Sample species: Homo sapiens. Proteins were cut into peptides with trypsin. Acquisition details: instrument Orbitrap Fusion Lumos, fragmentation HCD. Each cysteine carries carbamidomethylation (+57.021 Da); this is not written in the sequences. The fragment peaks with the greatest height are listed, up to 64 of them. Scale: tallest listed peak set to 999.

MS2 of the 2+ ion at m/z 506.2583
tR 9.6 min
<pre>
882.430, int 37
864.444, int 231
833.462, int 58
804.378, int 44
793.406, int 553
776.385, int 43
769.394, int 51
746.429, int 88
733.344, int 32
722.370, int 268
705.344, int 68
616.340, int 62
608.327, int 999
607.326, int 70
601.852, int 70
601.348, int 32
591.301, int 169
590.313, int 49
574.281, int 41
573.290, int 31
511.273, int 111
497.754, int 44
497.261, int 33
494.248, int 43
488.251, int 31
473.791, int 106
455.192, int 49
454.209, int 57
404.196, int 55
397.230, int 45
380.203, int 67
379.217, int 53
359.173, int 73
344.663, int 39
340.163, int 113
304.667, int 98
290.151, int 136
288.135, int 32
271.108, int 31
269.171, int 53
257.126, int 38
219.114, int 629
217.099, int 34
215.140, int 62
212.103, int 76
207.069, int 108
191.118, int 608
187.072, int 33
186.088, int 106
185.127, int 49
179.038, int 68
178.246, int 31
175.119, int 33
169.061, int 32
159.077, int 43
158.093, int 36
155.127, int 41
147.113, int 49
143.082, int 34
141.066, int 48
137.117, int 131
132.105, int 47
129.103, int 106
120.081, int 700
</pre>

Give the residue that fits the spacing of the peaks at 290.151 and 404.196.
It works out to 114.045, which fits asparagine (N) (residue mass 114.043).

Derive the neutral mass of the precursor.
By the relation M = (m/z − 1.00728) × 2, M is 1010.502 Da.

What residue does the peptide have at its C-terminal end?
Lysine, i.e. K.

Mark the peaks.
- 608.327: y5
- 120.081: immonium F
- 219.114: b2
- 191.118: a2
- 793.406: y7
- 722.370: y6
- 864.444: y8
- 591.301: y5-NH3
- 290.151: b3
- 137.117: y1-H2O
- 340.163: PNQ internal
- 511.273: y4
- 186.088: AN internal
- 304.667: y5²⁺
- 212.103: NP internal
- 705.344: y6-NH3
- 380.203: y3-NH3
- 454.209: NPNQ internal
- 404.196: b4
- 379.217: y3-H2O
- 269.171: y2
- 397.230: y3
- 776.385: y7-NH3
- 494.248: y4-NH3
- 155.127: y1
- 257.126: AAN internal
- 158.093: AN-CO internal
- 143.082: AA internal

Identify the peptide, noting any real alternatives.
#1 FAANPNQNK[Label:13C(6)15N(2)] [99%]

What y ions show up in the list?
y1, y2, y3, y4, y5, y6, y7 and y8.